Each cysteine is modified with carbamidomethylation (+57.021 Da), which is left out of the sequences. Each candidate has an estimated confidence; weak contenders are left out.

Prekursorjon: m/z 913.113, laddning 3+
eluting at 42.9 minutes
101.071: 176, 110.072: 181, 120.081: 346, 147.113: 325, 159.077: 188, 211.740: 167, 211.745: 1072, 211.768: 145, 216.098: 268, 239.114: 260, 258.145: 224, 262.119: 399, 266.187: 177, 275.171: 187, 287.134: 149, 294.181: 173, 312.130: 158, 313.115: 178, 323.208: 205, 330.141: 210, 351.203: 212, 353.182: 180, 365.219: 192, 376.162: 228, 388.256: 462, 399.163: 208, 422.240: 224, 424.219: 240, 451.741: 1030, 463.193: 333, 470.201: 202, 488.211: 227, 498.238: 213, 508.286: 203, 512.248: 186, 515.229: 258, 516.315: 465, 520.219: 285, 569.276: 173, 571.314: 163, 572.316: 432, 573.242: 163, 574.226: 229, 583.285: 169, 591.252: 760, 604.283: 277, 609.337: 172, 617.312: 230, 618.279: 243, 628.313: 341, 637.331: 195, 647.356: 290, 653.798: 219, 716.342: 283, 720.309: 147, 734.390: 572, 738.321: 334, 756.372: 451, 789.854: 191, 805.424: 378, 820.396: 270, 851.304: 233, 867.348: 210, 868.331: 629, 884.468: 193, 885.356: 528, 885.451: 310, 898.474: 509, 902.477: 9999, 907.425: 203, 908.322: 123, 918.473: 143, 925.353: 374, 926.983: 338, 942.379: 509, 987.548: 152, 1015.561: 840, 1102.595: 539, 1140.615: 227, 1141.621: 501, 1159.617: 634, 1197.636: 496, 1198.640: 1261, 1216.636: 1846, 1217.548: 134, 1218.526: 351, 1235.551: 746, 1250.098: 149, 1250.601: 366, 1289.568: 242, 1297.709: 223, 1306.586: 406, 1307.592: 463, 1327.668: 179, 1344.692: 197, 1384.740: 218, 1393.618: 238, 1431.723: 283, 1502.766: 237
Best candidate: FNNSQFM[Oxidation]GPPVASQGGSLPASMQLQK [99%]
Taxon: Homo sapiens | Precursor neutral mass: 2736.317 Da | Stretches of unproven order: F1-N2, P9-V11
Peak annotations: 902.477 (y8), 1216.636 (y12), 451.741 (y8 2+), 1015.561 (y9), 591.252 (b5), 1235.551 (b11), 1159.617 (y11), 868.331 (b7-NH3), 734.390 (y6), 1102.595 (y10), 885.356 (b7), 898.474 (y18 2+), 942.379 (b8), 516.315 (y4), 1307.592 (b12 M+1), 388.256 (y3), 1306.586 (b12), 262.119 (b2), 805.424 (y7), 925.353 (b8-NH3), 1218.526 (b11-NH3), 120.081 (imm. F), 628.313 (int(PASMQL)), 926.983 (y19 2+), 738.321 (b6), 463.193 (b4), 147.113 (y1), 885.451 (y8-NH3), 647.356 (y5), 1431.723 (y14), 216.098 (int(SQ)), 515.229 (int(PASMQ)), 1289.568 (b12-NH3), 1393.618 (b13), 1502.766 (y15), 574.226 (b5-NH3), 376.162 (b3), 258.145 (y2-NH3), 351.203 (int(GPPV)), 867.348 (b7-H2O), 330.141 (int(NSQ)), 508.286 (y9 2+), 907.425 (precursor-NH3 3+), 1344.692 (y13), 884.468 (y8-H2O), 365.219 (int(PPVA)), 159.077 (int(AS)), 275.171 (y2), 1327.668 (y13-NH3), 101.071 (imm. Q), 294.181 (int(PPV)), 573.242 (b5-H2O), 312.130 (int(NSQ-H2O)), 287.134 (int(ASQ)), 720.309 (b6-H2O), 918.473 (y19-NH3 2+), 1217.548 (b11-H2O)

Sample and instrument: This one is from Homo sapiens. Recorded for this sample: strain: U2OS; material: cells; extract: SUMO-modified peptides enriched; method: Q Exactive HF, fractionated; fraction: fraction 6. Enzyme: trypsin. Fragmentation used: HCD.